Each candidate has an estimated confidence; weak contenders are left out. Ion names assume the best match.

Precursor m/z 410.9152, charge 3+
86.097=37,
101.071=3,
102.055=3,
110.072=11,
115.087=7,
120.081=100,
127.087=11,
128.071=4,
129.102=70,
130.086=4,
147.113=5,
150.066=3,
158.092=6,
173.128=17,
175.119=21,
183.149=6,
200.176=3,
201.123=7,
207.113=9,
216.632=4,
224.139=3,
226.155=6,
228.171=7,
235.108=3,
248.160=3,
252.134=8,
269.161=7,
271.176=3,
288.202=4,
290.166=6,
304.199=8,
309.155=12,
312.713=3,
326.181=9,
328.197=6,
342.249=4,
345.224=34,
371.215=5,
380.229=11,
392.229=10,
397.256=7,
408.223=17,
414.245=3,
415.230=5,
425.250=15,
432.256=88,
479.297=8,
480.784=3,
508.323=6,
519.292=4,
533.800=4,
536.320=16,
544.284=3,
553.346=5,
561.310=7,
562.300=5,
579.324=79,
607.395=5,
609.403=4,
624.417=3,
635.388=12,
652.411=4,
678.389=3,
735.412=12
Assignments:
120.081  imm F
432.256  y4
579.324  y5
86.097  imm L/I
345.224  y3
175.119  y1
536.320  b5-NH3
735.412  y7
635.388  b6-NH3
127.087  b2-H2O++
207.113  int FS-CO
479.297  b4-NH3
561.310  y5-H2O
158.092  y1-NH3
328.197  y3-NH3
290.166  y5++
226.155  int PK
553.346  b5
415.230  y4-NH3
562.300  y5-NH3
288.202  y2
652.411  b6
216.632  y4++
480.784  y9++
235.108  int FS
414.245  y4-H2O
271.176  b2
624.417  a6
678.389  y6
Top hit: [+43.0058]-KVPKGVFSGLR
Estimated confidence: likely
Not ruled out: KVPK[+43.0058]GVFSGLR [unlikely]
Taxon: Homo sapiens
Observed mass: 1229.724 Da

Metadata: The sample originates from Homo sapiens. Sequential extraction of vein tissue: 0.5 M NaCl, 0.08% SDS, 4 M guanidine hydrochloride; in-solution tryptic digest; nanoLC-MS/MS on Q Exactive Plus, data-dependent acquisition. Experimental condition: material: saphenous vein tissue; clinical group: normal saphenous vein; extract: 4 M guanidine hydrochloride extract. Cleaved with trypsin. Precursors were fragmented using HCD.